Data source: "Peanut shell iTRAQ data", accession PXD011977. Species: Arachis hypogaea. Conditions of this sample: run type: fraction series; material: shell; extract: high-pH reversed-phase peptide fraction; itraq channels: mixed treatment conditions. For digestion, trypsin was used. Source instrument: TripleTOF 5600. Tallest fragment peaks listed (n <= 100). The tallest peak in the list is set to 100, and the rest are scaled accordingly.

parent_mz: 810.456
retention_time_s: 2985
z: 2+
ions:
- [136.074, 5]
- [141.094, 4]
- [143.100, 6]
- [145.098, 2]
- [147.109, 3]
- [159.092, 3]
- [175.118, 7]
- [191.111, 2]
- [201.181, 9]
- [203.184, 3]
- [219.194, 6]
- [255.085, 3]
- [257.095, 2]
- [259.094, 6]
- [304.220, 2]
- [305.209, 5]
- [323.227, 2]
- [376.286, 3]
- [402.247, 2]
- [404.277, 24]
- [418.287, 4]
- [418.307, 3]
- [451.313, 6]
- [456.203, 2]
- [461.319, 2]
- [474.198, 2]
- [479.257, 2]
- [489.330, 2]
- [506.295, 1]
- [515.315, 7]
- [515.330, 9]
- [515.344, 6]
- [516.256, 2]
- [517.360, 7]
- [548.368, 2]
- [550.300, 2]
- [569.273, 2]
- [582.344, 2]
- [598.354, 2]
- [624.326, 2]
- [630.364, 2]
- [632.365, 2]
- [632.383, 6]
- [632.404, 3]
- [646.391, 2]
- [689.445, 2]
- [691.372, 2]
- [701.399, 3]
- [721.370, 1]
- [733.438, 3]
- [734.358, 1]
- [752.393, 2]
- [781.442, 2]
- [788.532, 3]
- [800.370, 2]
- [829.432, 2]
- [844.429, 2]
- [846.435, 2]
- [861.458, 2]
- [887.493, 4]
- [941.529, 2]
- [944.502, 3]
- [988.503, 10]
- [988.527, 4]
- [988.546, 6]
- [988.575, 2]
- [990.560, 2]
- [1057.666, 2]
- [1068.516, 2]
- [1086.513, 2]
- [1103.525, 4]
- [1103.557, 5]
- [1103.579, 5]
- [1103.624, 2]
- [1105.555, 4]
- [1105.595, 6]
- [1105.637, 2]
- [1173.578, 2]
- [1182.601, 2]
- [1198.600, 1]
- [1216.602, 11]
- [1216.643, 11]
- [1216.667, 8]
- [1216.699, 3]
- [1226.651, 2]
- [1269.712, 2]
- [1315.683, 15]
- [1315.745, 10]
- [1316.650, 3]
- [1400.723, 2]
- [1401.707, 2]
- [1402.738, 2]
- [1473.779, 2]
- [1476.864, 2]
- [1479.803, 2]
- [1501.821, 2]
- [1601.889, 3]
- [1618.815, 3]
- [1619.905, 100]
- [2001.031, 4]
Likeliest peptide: [iTRAQ8plex]-VIN[Deamidated]TWADIINR
Confidence: confident
Other contenders: nothing close
Modified residues: an iTRAQ 8-plex tag on the N-terminus and deamidation on N3
Backbone bonds with an ion: 9 of 10
Observed mass: 1618.897 Da
Order taken from the database: I9-N10
Ion assignments: 1619.905: precursor; 404.277: b1; 1216.643: y10; 515.330: y4; 175.118: y1; 517.360: b2; 1105.595: b7; 632.383: b3; 1103.557: y9; 988.527: y8; 376.286: a1; 159.092: W immonium; 701.399: y6; 733.438: b4; 990.560: b6; 1086.513: y9-NH3; 630.364: y5; 402.247: y3; 474.198: int N[Deamidated]TWA; 1198.600: y10-H2O